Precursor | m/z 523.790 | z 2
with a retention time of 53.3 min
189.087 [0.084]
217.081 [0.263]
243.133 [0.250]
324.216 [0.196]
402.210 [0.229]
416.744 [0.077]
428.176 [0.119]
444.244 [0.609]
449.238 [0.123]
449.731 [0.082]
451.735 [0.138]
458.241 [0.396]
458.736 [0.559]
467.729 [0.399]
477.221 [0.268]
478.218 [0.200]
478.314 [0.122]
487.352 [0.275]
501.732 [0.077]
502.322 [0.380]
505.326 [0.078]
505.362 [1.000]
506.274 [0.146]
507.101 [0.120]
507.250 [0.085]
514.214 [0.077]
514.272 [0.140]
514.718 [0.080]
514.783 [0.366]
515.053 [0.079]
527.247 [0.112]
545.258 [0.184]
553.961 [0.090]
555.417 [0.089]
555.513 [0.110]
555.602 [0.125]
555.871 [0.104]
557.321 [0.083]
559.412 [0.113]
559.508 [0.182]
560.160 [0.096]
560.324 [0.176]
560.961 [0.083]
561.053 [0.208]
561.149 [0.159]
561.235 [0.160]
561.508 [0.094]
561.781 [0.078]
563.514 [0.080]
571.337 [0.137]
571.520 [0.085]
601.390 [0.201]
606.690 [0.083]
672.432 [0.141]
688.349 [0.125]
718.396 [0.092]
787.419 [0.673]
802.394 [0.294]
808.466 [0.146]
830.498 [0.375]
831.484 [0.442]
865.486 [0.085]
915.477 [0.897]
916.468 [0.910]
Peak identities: 502.322 (y4), 601.390 (y5), 672.432 (y6), 830.498 (y8), 217.081 (b2), 545.258 (b6), 802.394 (b8), 915.477 (b9), 458.241 (b9++), 428.176 (b5-H2O), 527.247 (b6-H2O), 449.238 (b9-H2O++), 449.731 (b9-NH3++), 189.087 (a2), 514.783 (prec-H2O++)
Leading candidate: SESAAVKEIL
Conf.: 99%
Formula: C45H79N11O17
Intensity explained: 29%
Protein: Parkinson disease protein 7 (PARK7, Q99497)
Precursor neutral mass: 1045.565 Da
Order taken from the database: S1-E2, S3-A4, K7-E8

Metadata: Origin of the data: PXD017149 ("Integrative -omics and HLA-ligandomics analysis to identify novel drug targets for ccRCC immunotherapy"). The analysed material came from Homo sapiens. Experimental condition: material: tumor tissue; clinical group: clear cell renal cell carcinoma; extract: HLA class I peptides (W6/32 immunoprecipitation). Digestion: none; peptides measured without protease treatment. Instrument: LTQ Orbitrap (fragmentation by CID).